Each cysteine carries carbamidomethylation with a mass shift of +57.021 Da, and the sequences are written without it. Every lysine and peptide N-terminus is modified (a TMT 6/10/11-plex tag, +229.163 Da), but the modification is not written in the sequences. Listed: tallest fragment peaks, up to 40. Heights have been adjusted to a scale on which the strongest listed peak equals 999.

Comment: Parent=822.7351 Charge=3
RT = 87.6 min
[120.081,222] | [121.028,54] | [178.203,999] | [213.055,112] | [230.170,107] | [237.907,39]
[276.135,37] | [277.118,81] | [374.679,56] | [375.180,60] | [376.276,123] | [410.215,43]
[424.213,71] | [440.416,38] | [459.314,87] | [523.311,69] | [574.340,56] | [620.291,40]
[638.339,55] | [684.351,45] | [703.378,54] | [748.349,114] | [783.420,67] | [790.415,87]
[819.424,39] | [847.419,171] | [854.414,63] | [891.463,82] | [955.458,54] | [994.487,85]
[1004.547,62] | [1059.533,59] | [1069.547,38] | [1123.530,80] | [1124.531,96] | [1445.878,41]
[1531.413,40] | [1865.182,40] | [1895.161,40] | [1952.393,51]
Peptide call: ENM[Oxidation]QVFEFQLTSEDM[Oxidation]K (prob. 0.99)
Mods: oxidation on M3 and oxidation on M15 | Elemental formula: C101[13C]8H170N22[15N]2O36S2 | Monoisotopic mass: 2465.1860 Da | Precursor error: -1.0 ppm | Backbone bonds with an ion: 10 of 15 | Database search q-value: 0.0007 | Source protein: Estradiol 17 beta-dehydrogenase 5 (Akr1c6, P70694) | Organism: Mus musculus | Order taken from the database: E1-M3, F8-L10, S12-E13
Matched peaks: [(120.081, "immonium F"), (230.170, "whole tag"), (376.276, "y1"), (459.314, "y2-CH4SO"), (523.311, "y2"), (574.340, "y3-CH4SO"), (620.291, "b3"), (638.339, "y3"), (684.351, "b4-CH4SO"), (703.378, "y4-CH4SO"), (748.349, "b4"), (783.420, "b5-CH4SO"), (790.415, "y5-CH4SO"), (819.424, "a5"), (847.419, "b5"), (854.414, "y5"), (891.463, "y6-CH4SO"), (955.458, "y6"), (994.487, "b6"), (1004.547, "y7-CH4SO"), (1059.533, "b7-CH4SO"), (1123.530, "b7"), (1124.531, "b7 iso1")]

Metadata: This one is from Mus musculus. Conditions of this sample: run type: fraction series; material: liver; genotype: Hlcs floxed; time: 24 h fasted; tmt mix: eGFP-injected control and iCre-injected Hlcs liver knockout; fraction: 15. For digestion, trypsin was used. Instrument: Orbitrap Fusion Lumos (fragmentation by HCD).